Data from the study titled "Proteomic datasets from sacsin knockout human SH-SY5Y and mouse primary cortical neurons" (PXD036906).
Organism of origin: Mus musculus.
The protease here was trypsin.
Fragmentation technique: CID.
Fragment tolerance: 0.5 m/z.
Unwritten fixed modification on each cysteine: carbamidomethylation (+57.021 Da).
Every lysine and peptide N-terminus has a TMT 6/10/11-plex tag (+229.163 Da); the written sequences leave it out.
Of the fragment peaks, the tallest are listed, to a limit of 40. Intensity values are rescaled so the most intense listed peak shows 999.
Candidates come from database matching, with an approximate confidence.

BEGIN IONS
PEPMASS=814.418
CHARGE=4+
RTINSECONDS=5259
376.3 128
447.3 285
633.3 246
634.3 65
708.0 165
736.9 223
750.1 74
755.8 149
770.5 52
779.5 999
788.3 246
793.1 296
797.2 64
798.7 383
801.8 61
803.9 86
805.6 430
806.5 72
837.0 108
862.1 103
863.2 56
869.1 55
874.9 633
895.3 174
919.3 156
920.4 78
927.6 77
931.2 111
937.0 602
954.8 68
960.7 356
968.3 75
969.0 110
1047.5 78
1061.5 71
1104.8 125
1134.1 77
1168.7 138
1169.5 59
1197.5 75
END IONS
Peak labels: 376.3 y(1); 447.3 y(2); 633.3 y(3); 634.3 y(3) 13C; 708.0 b(11)²⁺; 736.9 b(18)³⁺ or y(18)³⁺; 755.8 b(19)³⁺ or b(12)-H2O²⁺; 779.5 b(20)³⁺; 798.7 b(21)³⁺; 874.9 b(23)³⁺; 895.3 b(14)²⁺; 919.3 y(6); 920.4 y(6) 13C; 937.0 b(24)³⁺; 960.7 b(25)³⁺; 969.0 b(15)²⁺; 1047.5 y(8); 1104.8 b(18)²⁺ or y(18)²⁺; 1168.7 b(20)²⁺
Potential peptides: {"SGAFGHLFRPDNFIFGQSGAGNN(deam)WAK": "55%", "SGAFGHLFRPDNFIFGQSGAGN(deam)NWAK": "25%", "SGAFGHLFRPDN(deam)FIFGQSGAGNNWAK": "5%"}
Too few site-determining ions to place the modification firmly.
From protein: Tubulin beta-3 chain (Tubb3, Q9ERD7); Species: Mus musculus; Measured neutral mass: 3253.643 Da